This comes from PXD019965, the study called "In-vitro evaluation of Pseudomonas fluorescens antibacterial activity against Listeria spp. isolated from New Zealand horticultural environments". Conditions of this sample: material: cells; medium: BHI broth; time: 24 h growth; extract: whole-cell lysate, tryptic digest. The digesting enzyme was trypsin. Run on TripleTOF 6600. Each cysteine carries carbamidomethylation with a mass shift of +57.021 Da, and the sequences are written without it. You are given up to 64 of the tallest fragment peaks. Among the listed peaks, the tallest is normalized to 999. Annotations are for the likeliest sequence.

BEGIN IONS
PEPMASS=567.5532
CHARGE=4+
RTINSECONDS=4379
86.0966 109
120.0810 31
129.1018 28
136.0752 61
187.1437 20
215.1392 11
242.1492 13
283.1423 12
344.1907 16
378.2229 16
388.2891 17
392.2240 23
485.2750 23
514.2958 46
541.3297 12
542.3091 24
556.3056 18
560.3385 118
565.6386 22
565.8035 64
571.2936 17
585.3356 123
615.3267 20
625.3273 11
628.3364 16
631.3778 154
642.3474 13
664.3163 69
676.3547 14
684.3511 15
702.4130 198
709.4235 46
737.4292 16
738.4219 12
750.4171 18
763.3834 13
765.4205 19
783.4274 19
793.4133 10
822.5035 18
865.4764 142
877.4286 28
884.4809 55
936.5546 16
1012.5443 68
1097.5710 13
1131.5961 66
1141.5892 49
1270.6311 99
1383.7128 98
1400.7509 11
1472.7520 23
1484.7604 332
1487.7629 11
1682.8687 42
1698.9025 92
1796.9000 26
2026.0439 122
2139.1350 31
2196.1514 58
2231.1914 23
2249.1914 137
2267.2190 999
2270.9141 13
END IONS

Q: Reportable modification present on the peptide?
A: None.

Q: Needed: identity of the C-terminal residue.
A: It is lysine (K).

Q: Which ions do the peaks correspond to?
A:
86.0966 → immonium L/I
120.0810 → immonium F
129.1018 → y1-H2O+
136.0752 → immonium Y
187.1437 → int. IT-CO
215.1392 → int. IT
242.1492 → b3+
344.1907 → int. TKN
388.2891 → y3+
392.2240 → b8++
560.3385 → y5+
571.2936 → y10++
585.3356 → b6+
628.3364 → b12++
631.3778 → y6+
702.4130 → y7+
765.4205 → b8-H2O+
783.4274 → b8+
793.4133 → y14++
865.4764 → y8+
884.4809 → b9+
1012.5443 → y9+
1141.5892 → y10+
1270.6311 → y11+
1383.7128 → y12+
1484.7604 → y13+
1682.8687 → y15+
1796.9000 → y16+
2026.0439 → y18+
2139.1350 → y19+
2196.1514 → y20+

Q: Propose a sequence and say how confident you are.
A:
1) AGITKNPTTLEEFYAAGDKLK	99%

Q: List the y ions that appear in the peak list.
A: y3, y5, y6, y7, y8, y9, y10, y11, y12, y13, y14, y15, y16, y18, y19 and y20.

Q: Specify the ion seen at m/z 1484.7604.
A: The peak at m/z 1484.7604 is y13+: the last 13 residues (TLEEFYAAGDKLK), charge 1+.

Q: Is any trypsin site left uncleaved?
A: 2 missed: after K5 and K19.